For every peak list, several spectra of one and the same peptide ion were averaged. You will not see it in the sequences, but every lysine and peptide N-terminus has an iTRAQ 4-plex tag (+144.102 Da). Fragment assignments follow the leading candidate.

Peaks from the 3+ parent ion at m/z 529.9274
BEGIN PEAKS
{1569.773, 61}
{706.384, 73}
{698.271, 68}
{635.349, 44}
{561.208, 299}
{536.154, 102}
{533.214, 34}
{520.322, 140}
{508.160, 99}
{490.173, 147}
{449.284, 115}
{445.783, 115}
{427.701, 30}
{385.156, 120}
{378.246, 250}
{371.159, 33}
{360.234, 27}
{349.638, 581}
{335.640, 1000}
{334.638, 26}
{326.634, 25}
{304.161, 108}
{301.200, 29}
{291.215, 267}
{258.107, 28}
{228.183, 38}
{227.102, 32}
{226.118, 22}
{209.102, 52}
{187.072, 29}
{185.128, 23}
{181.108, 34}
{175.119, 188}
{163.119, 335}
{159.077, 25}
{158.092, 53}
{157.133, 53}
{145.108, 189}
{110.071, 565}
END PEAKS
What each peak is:
y1 +K 291.215
y2 +S 378.246
y3 +A 449.284
y4 +A 520.322
y5 +D 635.349
y6 +A 706.384
b3 +C[Pyro-carbamidomethyl]SD 490.173
b4 +A 561.208
b5 +H 698.271
b5^2+ 349.638
b6^2+ +A 385.156
y2-H2O 360.234
a4 533.214
internal AI-CO 157.133
internal AS 159.077
internal AH-CO 181.108
internal AI 185.128
internal DA 187.072
internal AH 209.102
internal ADA 258.107
immonium H 110.071
intact tag 145.108
Proposed sequence: C[Pyro-carbamidomethyl]SDAHAIADAASK, probability 99%
PTMs: cyclised carbamidomethylation on C1 | Monoisotopic mass: 1586.7602 Da | Order taken from the database: C1-D3

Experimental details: The sample was prepared from Arabidopsis thaliana. Fragmentation was done with HCD.